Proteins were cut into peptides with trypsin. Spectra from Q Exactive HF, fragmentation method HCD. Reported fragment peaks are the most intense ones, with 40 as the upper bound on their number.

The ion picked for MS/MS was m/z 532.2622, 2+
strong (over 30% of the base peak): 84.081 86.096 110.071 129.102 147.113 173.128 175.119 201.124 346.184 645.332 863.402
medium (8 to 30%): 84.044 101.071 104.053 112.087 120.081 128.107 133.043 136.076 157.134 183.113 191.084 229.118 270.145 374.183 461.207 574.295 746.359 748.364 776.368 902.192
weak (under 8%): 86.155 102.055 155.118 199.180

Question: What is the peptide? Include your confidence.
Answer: VTSMAIDGNR - 99%

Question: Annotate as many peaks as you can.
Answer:
ion	m/z
y(1)	175.119
y(3)	346.184
y(4)	461.207
y(5)	574.295
y(6)	645.332
y(7)	776.368
y(8)	863.402
b(2)	201.124
b(2)-18	183.113
b(3)-18	270.145
a(2)	173.128
internal ID	229.118
L/I immonium	86.096
M immonium	104.053
R-17 immonium	112.087

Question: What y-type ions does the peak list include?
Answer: y1, y3, y4, y5, y6, y7 and y8.

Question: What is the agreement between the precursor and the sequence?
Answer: m/z (calc) = 532.2637; error = -2.8 ppm.

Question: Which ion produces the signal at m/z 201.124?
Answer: m/z: 201.124 | Ion: b(2) | Description: the first 2 residues (VT), charge 1+

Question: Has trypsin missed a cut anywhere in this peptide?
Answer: Missed sites: 0.